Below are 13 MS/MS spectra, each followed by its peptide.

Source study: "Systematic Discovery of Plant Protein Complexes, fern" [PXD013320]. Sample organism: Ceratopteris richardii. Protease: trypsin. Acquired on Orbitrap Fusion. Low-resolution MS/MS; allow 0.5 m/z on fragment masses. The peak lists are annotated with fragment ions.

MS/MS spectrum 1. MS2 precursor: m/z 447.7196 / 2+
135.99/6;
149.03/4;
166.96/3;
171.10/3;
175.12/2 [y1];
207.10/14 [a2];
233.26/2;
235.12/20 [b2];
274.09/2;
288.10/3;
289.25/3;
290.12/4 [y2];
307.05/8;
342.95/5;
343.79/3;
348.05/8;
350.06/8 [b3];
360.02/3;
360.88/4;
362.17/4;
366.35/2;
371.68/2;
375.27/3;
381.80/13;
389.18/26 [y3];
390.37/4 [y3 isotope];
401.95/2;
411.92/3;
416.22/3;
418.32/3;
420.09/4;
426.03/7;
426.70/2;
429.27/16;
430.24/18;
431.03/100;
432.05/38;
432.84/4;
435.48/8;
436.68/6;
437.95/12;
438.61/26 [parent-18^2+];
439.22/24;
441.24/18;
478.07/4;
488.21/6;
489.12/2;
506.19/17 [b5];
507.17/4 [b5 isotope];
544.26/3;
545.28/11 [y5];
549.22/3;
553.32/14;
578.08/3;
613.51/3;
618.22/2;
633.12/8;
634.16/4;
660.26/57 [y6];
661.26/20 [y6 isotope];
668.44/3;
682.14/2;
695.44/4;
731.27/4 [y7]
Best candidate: YADGVVDR
Chance of being right: 99%
Chemical formula: C38H59N11O14; Protein: Peptidase S9 prolyl oligopeptidase catalytic domain-containing protein (KP509_03G055600, A0A8T2V7W9); Order not shown by the fragments: G4-V5

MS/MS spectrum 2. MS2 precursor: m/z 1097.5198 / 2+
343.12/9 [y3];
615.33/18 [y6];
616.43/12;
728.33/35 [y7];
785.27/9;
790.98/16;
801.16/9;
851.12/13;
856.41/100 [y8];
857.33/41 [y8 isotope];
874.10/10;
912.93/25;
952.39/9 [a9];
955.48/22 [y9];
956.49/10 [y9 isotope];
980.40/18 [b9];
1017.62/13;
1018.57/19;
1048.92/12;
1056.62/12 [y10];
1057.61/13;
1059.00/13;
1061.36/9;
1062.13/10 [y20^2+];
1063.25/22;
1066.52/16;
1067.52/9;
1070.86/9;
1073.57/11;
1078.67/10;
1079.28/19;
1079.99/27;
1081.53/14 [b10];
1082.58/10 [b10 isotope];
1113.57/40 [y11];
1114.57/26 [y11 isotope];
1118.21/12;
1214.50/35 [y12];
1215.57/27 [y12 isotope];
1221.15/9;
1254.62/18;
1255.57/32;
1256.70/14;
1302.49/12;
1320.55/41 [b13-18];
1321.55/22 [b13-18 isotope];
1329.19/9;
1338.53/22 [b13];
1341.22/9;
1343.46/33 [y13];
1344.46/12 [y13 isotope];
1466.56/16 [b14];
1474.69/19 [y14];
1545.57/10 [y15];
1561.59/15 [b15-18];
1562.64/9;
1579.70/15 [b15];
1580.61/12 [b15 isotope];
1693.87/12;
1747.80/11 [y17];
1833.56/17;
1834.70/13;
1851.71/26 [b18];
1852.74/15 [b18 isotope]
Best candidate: AMMISDAMETGTVQINSAPAR
Chance of being right: 99%
Chemical formula: C89H152N26O32S3; Protein: NADP-dependent glyceraldehyde-3-phosphate dehydrogenase (KP509_10G088600, A0A8T2U1G0); Order not shown by the fragments: M2-I4, S5-D6, N16-A18, P19-R21

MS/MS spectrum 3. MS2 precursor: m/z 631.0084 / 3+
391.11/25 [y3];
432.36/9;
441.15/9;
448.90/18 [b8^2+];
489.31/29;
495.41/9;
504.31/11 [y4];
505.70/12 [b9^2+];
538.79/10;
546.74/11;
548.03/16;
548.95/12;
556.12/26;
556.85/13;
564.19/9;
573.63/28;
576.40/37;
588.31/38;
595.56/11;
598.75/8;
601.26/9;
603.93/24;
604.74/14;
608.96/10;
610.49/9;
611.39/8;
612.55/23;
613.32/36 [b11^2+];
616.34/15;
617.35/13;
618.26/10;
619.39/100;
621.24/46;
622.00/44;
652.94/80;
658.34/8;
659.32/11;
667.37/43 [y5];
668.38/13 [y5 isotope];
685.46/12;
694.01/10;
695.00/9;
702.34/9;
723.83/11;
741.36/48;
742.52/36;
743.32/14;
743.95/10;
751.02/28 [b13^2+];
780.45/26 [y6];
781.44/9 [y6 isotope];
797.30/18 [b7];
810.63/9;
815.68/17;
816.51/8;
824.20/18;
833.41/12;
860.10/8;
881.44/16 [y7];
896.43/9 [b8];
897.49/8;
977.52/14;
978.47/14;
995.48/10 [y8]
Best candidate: LDHVFANVNTLYLFPK
Chance of being right: 99%
Chemical formula: C91H135N21O23; Protein: thiamine diphosphokinase (KP509_22G071100, A0A8T2S678); Order not shown by the fragments: L1-N7, F14-K16

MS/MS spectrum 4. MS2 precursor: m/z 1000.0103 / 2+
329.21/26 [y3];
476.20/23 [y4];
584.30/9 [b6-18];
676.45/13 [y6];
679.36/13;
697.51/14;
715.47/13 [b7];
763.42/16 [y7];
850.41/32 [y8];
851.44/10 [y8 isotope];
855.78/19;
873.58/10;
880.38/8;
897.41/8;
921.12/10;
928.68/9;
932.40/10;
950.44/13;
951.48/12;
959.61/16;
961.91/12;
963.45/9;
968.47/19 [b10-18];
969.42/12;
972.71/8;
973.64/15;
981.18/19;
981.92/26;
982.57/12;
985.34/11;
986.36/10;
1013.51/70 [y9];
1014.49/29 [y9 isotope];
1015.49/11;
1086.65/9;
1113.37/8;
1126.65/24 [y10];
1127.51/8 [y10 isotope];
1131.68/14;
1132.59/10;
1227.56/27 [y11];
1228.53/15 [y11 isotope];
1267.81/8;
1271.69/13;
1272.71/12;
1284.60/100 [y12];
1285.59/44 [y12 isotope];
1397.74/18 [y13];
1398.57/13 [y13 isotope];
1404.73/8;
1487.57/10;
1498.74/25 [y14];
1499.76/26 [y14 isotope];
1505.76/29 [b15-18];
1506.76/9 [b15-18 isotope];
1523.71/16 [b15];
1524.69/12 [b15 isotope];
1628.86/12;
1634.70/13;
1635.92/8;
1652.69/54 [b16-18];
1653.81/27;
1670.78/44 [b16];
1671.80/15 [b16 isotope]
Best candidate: SQGVETLGTIYSSSLFPGR
Chance of being right: 99%
Chemical formula: C88H139N23O30; Protein: Protoporphyrinogen oxidase (KP509_34G041000, A0A8T2QL57); Order not shown by the fragments: S1-E5, S14-L15, P17-R19

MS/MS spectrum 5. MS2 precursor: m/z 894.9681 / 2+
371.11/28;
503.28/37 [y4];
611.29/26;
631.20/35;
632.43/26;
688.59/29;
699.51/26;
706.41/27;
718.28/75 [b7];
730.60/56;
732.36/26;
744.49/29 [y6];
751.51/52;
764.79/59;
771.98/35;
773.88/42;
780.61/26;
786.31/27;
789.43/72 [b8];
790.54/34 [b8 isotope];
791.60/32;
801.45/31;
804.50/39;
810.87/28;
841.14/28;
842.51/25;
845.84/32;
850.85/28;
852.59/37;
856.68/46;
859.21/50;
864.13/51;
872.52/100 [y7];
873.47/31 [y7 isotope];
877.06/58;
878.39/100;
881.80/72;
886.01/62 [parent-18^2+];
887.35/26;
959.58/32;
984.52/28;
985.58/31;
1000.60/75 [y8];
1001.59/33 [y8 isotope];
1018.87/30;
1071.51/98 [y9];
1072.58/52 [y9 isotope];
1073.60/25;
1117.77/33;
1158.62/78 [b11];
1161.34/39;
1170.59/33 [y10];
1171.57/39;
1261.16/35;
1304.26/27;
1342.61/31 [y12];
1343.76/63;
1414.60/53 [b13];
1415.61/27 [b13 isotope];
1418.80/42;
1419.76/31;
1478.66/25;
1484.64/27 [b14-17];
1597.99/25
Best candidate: DPSFTAVAQQLQQSLR
Chance of being right: 99%
Chemical formula: C77H125N23O26; Protein: STI1/HOP DP domain-containing protein (KP509_10G054600, A0A8T2U1K3); Order not shown by the fragments: D1-F4, T5-A6, S14-R16

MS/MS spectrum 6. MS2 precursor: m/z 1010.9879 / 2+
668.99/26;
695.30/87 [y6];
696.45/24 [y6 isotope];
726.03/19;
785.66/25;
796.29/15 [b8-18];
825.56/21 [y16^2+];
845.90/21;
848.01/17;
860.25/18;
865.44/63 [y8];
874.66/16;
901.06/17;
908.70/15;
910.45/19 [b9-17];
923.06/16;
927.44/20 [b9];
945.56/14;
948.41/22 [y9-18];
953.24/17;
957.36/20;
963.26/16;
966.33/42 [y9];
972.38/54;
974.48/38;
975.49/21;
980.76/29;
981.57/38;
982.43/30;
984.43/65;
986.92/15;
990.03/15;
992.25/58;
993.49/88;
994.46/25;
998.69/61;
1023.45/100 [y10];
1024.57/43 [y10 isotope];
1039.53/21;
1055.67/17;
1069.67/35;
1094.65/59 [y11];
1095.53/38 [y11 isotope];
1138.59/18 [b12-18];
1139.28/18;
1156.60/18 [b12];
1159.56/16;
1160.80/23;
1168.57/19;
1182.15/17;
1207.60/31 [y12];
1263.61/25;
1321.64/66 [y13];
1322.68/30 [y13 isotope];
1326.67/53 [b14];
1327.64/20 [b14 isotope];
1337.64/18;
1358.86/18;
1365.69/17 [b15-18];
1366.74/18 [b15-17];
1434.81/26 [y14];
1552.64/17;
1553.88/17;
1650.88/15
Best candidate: GENASQINLAGTGIGSFNDR
Chance of being right: 99%
Chemical formula: C83H133N27O32; Protein: Pullulanase (KP509_33G061600, A0A8T2QRH3); Order not shown by the fragments: G1-A4, S5-Q6, G13-I14, G15-R20

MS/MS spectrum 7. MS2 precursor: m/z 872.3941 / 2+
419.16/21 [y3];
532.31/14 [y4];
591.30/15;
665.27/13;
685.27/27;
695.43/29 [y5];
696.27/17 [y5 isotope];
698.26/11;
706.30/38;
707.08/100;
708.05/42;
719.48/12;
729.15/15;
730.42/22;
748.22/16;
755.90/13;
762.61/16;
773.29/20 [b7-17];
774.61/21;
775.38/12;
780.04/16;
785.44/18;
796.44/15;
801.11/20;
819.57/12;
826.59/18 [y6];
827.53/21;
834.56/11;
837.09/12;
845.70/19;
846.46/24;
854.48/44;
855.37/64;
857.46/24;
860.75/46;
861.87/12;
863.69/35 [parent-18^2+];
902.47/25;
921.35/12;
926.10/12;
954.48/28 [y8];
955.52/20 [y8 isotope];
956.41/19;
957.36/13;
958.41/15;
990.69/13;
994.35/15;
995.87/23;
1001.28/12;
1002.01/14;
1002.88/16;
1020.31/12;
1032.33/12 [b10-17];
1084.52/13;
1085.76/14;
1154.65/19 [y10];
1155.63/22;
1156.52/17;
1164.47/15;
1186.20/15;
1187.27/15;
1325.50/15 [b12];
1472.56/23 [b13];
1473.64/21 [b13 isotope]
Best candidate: VSC[+57.0215]NEAEGAMYLFPR
Chance of being right: 90%
Chemical formula: C75H114N20O24S2; Protein: Aminotransferase class I/classII large domain-containing protein (KP509_02G073800, A0A8T2VFF9); Order not shown by the fragments: V1-E5, A6-E7, G8-A9, P14-R15

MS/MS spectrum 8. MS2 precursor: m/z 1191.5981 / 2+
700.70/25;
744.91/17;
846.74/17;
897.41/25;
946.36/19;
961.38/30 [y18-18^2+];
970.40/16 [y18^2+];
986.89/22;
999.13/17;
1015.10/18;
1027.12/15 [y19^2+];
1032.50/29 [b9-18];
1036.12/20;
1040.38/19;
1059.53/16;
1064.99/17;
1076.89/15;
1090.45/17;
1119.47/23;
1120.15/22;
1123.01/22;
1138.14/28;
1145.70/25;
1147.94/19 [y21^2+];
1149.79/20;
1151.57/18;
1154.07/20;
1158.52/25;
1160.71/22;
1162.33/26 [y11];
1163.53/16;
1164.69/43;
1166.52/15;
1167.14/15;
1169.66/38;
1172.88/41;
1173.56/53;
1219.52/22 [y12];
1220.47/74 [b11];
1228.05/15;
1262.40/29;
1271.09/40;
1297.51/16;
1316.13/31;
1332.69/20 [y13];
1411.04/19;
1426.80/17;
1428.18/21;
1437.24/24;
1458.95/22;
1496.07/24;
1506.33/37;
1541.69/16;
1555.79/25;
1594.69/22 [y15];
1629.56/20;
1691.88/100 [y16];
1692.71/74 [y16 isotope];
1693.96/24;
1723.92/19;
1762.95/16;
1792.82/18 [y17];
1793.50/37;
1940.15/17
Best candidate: SEIIFTPDFIGPESLAFDAQGK
Chance of being right: 90%
Chemical formula: C110H164N24O35; Protein: Strictosidine synthase conserved region domain-containing protein (KP509_36G014700, A0A8T2QC37); Order not shown by the fragments: E2-I3, D8-F9, P12-K22

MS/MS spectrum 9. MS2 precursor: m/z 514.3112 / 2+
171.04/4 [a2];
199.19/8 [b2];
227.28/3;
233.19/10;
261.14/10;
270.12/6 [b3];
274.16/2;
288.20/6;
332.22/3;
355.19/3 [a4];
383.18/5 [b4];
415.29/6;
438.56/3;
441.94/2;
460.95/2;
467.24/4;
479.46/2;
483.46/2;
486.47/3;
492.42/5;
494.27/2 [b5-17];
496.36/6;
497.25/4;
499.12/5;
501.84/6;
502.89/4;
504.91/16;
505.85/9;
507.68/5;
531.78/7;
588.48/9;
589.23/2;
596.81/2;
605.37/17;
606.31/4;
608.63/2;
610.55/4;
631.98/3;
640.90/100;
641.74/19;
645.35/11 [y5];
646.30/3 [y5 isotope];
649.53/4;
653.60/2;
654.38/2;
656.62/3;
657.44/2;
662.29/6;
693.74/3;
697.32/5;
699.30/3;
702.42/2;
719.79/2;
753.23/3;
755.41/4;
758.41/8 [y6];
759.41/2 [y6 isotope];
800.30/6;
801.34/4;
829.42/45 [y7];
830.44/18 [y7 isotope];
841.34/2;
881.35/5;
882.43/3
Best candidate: VVALQEIQK
Chance of being right: 99%
Chemical formula: C46H82N12O14; Order not shown by the fragments: Q5-K9

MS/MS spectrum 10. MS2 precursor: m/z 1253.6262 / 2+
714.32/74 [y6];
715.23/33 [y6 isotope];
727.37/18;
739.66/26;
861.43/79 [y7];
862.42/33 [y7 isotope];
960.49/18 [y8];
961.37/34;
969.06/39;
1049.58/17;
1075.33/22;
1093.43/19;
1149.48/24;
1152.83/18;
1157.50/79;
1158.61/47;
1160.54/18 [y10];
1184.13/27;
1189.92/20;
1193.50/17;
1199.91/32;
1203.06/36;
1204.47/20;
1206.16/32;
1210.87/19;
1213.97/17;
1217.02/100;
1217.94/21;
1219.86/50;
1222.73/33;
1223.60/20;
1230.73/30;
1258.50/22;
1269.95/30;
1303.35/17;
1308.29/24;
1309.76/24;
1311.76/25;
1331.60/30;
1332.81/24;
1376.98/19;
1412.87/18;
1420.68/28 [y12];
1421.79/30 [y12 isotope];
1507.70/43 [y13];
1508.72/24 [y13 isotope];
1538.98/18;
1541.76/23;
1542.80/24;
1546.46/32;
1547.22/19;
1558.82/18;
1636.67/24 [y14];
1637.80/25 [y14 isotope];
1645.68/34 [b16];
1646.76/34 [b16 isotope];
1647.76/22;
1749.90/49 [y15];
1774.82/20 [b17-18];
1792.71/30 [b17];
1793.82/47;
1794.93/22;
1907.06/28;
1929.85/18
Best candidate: GVEVTDGVIESPYSIVFPQAENR
Chance of being right: 90%
Chemical formula: C111H172N28O38; Protein: ornithine carbamoyltransferase (KP509_24G012000, A0A8T2RSJ3); Order not shown by the fragments: G1-V8, P12-Y13, S14-I15, P18-R23

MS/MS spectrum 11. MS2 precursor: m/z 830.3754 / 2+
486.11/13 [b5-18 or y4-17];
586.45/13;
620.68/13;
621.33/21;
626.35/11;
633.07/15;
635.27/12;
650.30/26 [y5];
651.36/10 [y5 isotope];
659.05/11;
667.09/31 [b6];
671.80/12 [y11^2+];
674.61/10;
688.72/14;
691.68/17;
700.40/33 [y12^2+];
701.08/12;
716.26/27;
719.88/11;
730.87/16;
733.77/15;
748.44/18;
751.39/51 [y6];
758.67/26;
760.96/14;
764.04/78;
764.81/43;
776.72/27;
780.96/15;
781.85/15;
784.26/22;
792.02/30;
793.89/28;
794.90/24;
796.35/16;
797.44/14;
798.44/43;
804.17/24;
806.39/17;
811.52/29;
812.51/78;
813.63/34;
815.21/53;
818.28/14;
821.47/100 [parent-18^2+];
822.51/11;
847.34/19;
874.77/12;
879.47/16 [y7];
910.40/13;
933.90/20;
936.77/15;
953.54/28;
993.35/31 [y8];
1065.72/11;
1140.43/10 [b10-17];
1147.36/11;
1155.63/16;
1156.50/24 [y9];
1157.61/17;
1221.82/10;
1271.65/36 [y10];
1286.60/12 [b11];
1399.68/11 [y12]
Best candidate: FLGADYNQTM[+15.9949]EAQR
Chance of being right: 99%
Chemical formula: C70H106N20O25S; Protein: Acyl-coenzyme A oxidase (KP509_11G062900, A0A8T2TVZ3); Order not shown by the fragments: F1-L2, M10-E11, A12-R14

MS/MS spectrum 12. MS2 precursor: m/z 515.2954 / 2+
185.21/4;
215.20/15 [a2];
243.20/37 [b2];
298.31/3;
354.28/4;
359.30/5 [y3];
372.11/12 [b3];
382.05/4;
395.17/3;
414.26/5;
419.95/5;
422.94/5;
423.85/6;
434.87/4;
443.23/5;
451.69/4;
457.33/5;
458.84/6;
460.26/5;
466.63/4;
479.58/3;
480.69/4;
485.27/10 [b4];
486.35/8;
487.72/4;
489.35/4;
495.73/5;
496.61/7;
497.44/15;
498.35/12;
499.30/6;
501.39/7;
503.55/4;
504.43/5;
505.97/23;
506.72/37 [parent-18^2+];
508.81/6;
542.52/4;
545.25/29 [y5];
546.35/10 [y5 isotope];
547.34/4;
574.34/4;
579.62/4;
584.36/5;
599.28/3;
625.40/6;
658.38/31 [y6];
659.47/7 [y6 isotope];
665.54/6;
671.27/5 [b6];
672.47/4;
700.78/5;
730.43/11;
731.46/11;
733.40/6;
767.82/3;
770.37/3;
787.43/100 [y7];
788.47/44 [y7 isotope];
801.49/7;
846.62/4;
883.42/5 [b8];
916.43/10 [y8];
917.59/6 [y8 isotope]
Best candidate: LEELGEVLK
Chance of being right: 99%
Chemical formula: C46H80N10O16; Order not shown by the fragments: G5-E6, V7-L8

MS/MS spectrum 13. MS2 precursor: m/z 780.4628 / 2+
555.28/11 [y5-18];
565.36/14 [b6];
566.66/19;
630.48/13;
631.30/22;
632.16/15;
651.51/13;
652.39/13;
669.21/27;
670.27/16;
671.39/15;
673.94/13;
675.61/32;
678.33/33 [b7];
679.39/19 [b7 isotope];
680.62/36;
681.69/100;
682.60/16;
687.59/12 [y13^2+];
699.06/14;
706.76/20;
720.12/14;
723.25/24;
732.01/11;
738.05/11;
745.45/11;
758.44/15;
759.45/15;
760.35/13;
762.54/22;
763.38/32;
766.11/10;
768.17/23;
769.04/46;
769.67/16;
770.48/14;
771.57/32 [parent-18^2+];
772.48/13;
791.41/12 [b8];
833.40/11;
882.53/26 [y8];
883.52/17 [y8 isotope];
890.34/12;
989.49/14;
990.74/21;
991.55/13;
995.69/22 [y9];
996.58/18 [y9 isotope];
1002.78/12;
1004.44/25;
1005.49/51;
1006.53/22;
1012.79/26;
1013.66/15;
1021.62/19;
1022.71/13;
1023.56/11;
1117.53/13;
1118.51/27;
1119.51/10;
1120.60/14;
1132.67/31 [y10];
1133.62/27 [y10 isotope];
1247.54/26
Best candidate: DAAAVHLIPVELALK
Chance of being right: 98%
Chemical formula: C72H122N18O20; Protein: Phospholipase D (KP509_08G072300, A0A8T2UDP2); Order not shown by the fragments: D1-A2, A3-V5, P9-K15